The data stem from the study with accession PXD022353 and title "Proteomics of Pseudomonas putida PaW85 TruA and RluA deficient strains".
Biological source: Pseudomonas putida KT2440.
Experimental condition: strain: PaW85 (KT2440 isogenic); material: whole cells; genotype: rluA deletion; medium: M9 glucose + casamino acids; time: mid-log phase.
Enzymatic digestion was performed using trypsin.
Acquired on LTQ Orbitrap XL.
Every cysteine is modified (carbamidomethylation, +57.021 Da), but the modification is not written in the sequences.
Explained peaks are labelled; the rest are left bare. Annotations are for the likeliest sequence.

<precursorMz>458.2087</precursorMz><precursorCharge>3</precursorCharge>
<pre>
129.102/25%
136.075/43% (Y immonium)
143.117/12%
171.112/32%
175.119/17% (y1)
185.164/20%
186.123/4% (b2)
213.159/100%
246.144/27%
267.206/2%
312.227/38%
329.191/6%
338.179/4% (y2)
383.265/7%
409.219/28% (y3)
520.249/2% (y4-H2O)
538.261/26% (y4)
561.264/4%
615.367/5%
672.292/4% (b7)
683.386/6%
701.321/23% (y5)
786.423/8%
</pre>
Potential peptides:
#1 GKDDAGQYEAYR [almost certain]
Modified residues: none
Elemental formula: C58H85N17O22
Error: -0.9 ppm
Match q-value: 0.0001
Observed mass: 1371.604 Da
Stretches of unproven order: G1-K2, D3-Q7